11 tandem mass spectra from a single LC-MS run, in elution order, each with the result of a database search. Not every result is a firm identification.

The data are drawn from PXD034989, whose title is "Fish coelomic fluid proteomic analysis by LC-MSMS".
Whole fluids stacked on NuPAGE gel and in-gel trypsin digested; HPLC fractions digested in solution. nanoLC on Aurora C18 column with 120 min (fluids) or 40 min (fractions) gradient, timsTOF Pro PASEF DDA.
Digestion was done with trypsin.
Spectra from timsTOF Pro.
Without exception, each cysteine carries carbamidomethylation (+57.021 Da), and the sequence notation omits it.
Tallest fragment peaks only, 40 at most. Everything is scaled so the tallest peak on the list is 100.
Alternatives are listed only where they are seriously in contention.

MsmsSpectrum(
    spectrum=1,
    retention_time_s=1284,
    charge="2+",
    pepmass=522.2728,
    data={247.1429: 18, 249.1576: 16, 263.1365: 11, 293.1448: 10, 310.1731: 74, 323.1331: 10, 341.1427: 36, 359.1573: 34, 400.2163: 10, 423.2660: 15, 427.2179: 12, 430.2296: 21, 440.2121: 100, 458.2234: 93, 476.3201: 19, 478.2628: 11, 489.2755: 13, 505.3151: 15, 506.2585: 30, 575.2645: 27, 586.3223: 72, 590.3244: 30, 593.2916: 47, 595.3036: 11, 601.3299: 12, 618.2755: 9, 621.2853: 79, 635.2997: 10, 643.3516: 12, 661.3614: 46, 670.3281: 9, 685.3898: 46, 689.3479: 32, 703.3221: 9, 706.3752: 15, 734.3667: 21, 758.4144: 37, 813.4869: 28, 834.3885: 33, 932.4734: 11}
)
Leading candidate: DDKVYIYK - 0.98
PTMs: none
Order taken from the database: Y7-K8
Peak annotations: internal VY at 263.14, y2-NH3 at 293.14, y2 at 310.17, b3-H2O at 341.14, b3 at 359.16, y3 at 423.27, a4 at 430.23, b4-H2O at 440.21, b4 at 458.22, internal DKVY at 506.26, y4 at 586.32, a5 at 593.29, b5 at 621.29, y5 at 685.39, a6 at 706.38, b6 at 734.37, y6 at 813.49

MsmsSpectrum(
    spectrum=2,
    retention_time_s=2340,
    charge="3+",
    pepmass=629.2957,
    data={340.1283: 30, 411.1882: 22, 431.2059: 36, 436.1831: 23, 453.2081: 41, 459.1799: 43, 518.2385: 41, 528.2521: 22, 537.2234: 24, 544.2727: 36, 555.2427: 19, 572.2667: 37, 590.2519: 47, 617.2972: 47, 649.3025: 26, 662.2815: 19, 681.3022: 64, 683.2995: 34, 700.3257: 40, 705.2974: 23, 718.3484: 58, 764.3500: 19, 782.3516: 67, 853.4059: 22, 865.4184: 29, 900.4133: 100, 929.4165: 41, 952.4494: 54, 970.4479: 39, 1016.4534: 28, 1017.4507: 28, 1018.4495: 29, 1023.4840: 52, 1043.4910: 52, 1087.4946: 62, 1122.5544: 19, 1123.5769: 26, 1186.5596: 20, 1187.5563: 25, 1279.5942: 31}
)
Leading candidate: TENNLQVASFTYSHM[Oxidation]K - 0.99
PTMs: oxidation on M15
Order taken from the database: T1-N4, H14-K16
Peak annotations: y3 at 431.21, b4 at 459.18, y4 at 518.24, a5 at 544.27, b5-NH3 at 555.24, b5 at 572.27, y11-NH3^2 at 649.30, y5 at 681.30, b6-NH3 at 683.30, b6 at 700.33, y6-CH4SO at 718.35, y6-H2O at 764.35, y6 at 782.35, b8-NH3 at 853.41, y7-CH4SO at 865.42, y7 at 929.42, y8-CH4SO at 952.45, y8 at 1016.45, y8 13C at 1017.45, y8 13C2 at 1018.45, y9-CH4SO at 1023.48, y9 at 1087.49, y10-CH4SO at 1122.55, y10 at 1186.56, b11-H2O at 1187.56

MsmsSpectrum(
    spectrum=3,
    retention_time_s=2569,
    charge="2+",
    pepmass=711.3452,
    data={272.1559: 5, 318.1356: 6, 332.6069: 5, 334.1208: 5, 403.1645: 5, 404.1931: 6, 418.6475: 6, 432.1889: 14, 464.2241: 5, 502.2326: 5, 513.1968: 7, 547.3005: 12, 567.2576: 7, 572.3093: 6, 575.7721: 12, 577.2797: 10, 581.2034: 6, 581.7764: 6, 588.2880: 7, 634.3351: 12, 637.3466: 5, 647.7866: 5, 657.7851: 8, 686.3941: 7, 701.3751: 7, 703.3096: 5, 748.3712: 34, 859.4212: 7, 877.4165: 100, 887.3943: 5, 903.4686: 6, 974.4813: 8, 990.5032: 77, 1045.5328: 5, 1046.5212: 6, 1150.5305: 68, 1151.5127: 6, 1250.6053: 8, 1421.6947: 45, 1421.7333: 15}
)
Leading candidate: TAVCIENSCLVR - 0.99
PTMs: only the fixed ones
Order taken from the database: T1-V3, C9-R12
Peak annotations: b3 at 272.16, internal CIE at 403.16, a4 at 404.19, b4 at 432.19, internal VCIE at 502.23, y4 at 547.30, y9-NH3^2 at 567.26, y9^2 at 575.77, y5 at 634.34, y6 at 748.37, y7-H2O at 859.42, y7 at 877.42, y8 at 990.50, y9 at 1150.53

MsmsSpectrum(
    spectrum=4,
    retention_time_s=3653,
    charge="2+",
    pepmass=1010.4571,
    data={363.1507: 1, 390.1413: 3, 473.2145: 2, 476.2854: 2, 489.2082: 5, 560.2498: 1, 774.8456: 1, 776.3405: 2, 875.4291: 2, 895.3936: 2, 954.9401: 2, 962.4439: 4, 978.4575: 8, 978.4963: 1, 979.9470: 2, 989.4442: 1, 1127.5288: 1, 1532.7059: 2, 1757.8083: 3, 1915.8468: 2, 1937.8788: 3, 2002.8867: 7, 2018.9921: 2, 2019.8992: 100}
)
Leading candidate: NM[Oxidation]QVASFTYSHMMSLTR - 0.90
PTMs: oxidation on M2
Order taken from the database: N1-Q3, S6-T8, H11-M13, S14-R17
Peak annotations: b3 at 390.14, y8-NH3^2 at 473.21, y4 at 476.29, b4 at 489.21, b5 at 560.25, b7-H2O at 776.34, y7 at 875.43, b8 at 895.39, y8 at 962.44, precursor-CH4SO^2 at 978.46, precursor at 2019.90

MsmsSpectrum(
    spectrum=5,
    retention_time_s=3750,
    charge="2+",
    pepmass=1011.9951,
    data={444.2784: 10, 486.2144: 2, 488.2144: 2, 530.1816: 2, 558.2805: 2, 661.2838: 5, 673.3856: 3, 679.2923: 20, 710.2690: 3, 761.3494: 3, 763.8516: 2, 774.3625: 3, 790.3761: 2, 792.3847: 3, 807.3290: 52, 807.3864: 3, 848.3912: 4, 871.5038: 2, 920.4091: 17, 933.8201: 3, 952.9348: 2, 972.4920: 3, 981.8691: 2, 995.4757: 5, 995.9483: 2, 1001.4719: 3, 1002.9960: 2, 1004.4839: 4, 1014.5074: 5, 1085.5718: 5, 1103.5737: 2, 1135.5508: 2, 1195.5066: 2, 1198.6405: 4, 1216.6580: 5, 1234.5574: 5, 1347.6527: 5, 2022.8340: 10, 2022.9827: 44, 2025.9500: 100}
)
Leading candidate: MLTVTSGQATLIPSM[Oxidation]DEGR - 0.60 or anything else - 0.40
Peak annotations: y6 at 710.27, y7 at 807.33, y8 at 920.41, precursor-H2O^2 at 1003.00, b11-H2O at 1085.57, b11 at 1103.57, b12-H2O at 1198.64, b12 at 1216.66, precursor at 2022.98

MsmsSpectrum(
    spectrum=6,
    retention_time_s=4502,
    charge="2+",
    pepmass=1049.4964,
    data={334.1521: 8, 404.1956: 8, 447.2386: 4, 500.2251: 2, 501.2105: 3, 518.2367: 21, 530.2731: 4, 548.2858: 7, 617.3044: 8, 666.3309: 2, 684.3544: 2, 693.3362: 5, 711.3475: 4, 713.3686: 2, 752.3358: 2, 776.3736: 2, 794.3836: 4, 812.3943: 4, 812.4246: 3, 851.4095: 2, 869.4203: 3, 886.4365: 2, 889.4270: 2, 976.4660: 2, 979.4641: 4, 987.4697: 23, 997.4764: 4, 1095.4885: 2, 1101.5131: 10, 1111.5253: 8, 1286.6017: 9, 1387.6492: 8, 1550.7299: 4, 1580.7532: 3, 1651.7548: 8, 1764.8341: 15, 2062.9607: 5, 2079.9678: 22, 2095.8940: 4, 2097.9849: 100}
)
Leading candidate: FWLTYTGQNPCLVNPCK - 0.99
PTMs: only the fixed ones
Order taken from the database: F1-W2, P10-L12, P15-K17
Peak annotations: b2 at 334.15, y3 at 404.20, b3 at 447.24, y4-H2O at 500.23, y4-NH3 at 501.21, y4 at 518.24, b4-H2O at 530.27, b4 at 548.29, y5 at 617.30, b5-H2O at 693.34, b5 at 711.35, y6-NH3 at 713.37, b6-H2O at 794.38, b6 at 812.39, b7-H2O at 851.41, b7 at 869.42, b8-H2O at 979.46, y8 at 987.47, b8 at 997.48, y9 at 1101.51, b9 at 1111.53, y11 at 1286.60, y12 at 1387.65, y13 at 1550.73, b13 at 1580.75, y14 at 1651.75, y15 at 1764.83, precursor at 2097.98

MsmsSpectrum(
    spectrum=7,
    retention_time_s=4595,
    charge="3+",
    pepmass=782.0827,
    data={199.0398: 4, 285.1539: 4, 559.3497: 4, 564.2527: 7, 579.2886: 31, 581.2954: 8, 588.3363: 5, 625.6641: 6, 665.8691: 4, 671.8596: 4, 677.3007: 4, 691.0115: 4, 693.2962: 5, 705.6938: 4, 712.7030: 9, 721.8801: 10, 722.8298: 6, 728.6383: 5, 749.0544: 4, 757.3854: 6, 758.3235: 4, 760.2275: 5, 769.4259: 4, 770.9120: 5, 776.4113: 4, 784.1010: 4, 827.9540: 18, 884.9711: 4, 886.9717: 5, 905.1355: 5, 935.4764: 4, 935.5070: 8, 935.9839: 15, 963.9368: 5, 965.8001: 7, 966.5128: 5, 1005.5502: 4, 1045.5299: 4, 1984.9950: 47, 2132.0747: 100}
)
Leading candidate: VLFDTDLVNPRPIVADPSYGR - 0.90
PTMs: none
Order taken from the database: D6-L7, V8-D16, P17-R21
Peak annotations: y5 at 579.29, y20^3 at 749.05, y14^2 at 770.91, precursor-NH3^3 at 776.41, y16^2 at 884.97, y17^2 at 935.51, b18-H2O^2 at 966.51, y18 at 1985.00, y19 at 2132.07

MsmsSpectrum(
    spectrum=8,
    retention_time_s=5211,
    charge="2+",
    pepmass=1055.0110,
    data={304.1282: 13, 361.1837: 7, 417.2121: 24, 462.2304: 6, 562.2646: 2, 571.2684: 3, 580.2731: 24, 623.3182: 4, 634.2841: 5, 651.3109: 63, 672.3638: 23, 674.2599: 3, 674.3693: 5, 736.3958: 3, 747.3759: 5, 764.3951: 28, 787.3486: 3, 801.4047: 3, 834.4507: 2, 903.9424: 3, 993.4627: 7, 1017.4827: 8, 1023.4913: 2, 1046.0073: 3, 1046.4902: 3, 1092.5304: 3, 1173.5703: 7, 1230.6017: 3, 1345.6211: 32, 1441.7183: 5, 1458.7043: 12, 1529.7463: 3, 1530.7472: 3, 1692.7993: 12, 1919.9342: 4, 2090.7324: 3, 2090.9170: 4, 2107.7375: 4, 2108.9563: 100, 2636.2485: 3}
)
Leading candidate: FQDFLGKEYM[Oxidation]IAM[Oxidation]QSLR - 0.60 or anything else - 0.40
Peak annotations: a5 at 623.32, b5-NH3 at 634.28, b5 at 651.31, y7 at 834.45, precursor-H2O^2 at 1046.01, precursor-NH3^2 at 1046.49, y12 at 1458.70

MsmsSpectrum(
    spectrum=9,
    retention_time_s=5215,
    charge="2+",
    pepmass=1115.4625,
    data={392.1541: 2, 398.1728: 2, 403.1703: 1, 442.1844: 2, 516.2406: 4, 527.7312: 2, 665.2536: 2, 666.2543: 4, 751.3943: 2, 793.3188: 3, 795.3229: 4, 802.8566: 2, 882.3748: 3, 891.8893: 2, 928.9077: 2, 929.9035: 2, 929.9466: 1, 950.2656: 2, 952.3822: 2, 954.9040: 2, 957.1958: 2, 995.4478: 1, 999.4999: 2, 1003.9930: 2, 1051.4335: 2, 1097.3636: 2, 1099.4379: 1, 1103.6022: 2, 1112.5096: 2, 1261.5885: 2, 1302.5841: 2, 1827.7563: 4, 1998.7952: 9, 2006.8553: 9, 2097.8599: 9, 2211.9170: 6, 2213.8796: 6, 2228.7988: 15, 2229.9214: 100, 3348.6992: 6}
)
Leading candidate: CLEIYDFVHEMQSEGCVN - 0.90
PTMs: only the fixed ones
Order taken from the database: C1-E3, Y5-M11, S13-G15
Peak annotations: y3 at 392.15, b3 at 403.17, b4 at 516.24, y6 at 665.25, y7 at 793.32, b14-H2O^2 at 882.37, y15 at 1827.76, b16 at 1998.80, b17 at 2097.86, precursor at 2229.92

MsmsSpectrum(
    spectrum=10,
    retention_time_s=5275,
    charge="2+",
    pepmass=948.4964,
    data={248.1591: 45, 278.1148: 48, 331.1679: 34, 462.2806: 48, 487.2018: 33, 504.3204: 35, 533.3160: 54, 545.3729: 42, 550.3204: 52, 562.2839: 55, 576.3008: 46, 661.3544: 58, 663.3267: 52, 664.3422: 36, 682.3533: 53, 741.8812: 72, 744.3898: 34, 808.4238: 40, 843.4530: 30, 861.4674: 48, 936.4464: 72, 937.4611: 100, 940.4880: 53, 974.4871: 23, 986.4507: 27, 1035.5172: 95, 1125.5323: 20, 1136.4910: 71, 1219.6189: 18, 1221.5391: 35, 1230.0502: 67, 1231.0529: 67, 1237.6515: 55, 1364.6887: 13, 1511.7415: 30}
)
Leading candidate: VVSVFETVVEEESTLTK - 0.90
PTMs: none
Order taken from the database: V1-V4, F5-E6, T7-V8, E10-L15, T16-K17
Peak annotations: y2 at 248.16, internal VEEE at 487.20, b6 at 661.35, b7-H2O at 744.39, b8-H2O at 843.45, b8 at 861.47, y8 at 936.45, y9 at 1035.52, y13 at 1511.74

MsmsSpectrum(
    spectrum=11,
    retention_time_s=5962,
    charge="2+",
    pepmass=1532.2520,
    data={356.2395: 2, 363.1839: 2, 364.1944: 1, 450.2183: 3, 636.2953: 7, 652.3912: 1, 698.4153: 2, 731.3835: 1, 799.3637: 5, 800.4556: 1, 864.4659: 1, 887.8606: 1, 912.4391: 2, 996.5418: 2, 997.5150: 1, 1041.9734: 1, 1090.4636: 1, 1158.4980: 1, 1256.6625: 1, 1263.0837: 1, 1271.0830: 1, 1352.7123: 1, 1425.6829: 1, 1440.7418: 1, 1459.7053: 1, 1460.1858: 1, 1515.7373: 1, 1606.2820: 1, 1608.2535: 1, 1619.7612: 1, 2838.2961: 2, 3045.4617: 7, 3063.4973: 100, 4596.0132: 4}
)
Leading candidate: ILQLTETTNPFSVTVFNDMLYWSDTK - 0.90
PTMs: none
Order taken from the database: I1-E6, T7-V13, T14-N17, D18-M19, D24-K26
Peak annotations: y3 at 363.18, y4 at 450.22, y5 at 636.30, b6 at 698.42, y6 at 799.36, y7 at 912.44, b9-H2O at 996.54, b9-NH3 at 997.52, y9 at 1158.50, y13 at 1619.76, precursor at 3063.50